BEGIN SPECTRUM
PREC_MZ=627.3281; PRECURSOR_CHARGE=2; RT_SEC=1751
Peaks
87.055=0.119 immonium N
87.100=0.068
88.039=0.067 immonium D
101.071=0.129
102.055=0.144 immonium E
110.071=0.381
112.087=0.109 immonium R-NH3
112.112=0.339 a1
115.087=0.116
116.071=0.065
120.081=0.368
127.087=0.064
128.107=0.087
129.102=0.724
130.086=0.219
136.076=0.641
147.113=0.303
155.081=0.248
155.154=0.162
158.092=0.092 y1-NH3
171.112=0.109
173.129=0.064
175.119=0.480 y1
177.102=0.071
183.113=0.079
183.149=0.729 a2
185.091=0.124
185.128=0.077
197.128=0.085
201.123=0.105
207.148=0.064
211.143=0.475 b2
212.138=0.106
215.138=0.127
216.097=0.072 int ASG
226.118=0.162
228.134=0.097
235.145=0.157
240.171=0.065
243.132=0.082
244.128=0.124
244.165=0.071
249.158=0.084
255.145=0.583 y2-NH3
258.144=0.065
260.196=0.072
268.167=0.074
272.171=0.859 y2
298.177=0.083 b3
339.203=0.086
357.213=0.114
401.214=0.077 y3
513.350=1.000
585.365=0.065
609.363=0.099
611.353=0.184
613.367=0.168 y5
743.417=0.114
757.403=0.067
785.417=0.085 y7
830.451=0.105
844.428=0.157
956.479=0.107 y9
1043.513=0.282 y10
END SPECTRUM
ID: [Delta:H(2)C(2)]-IASGNGDLVEPR (fairly confident)
PTMs: an acetaldehyde adduct on the N-terminus; Intensity explained: 39%; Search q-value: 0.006; Residues the ladder does not order: I1-A2, G4-N5, G6-D7, L8-V9

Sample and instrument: The sample was obtained from Saccharomyces cerevisiae. Peptides analysed by nano-LC-MS/MS with HCD on an Orbitrap (Q Exactive). The sample: material: purified Dot1p protein (gel band). Protein cleavage by trypsin. Which instrument? Q Exactive HF.